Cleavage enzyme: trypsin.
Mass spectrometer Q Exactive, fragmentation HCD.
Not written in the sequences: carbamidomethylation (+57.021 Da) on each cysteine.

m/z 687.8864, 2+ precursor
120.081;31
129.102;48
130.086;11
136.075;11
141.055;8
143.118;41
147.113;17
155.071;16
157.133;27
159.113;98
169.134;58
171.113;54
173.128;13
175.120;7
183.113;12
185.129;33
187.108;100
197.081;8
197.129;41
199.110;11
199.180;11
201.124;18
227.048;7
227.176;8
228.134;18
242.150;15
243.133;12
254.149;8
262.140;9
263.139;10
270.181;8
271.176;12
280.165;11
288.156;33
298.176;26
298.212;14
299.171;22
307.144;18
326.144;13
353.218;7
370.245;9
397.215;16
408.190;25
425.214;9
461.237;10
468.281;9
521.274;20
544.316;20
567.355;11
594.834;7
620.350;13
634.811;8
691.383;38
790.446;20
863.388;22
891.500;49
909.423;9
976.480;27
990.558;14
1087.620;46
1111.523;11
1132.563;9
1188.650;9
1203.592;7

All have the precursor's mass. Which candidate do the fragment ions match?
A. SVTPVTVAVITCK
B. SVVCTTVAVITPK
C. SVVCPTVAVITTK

A, i.e. SVTPVTVAVITCK. Looking at matched b and y ions, we get 15 for A, 4 for B and 4 for C.

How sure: 99%
What each peak is: y1 at 147.113 | y2 at 307.144 | y3 at 408.190 | y4 at 521.274 | y5 at 620.350 | y6 at 691.383 | y7 at 790.446 | y8 at 891.500 | y9 at 990.558 | y10 at 1087.620 | y10++ at 544.316 | y11 at 1188.650 | y11++ at 594.834 | b2 at 187.108 | b3 at 288.156 | y1-H2O at 129.102 | y1-NH3 at 130.086 | a2 at 159.113 | internal VA-CO at 143.118 | internal PV-CO at 169.134 | internal VA at 171.113 | internal VT-CO at 173.128 | internal VT-H2O at 183.113 | internal PV at 197.129 | internal VT at 201.124 | internal VAV at 270.181 | internal VTP-H2O at 280.165 | internal VTP at 298.176 | internal PVTVA at 468.281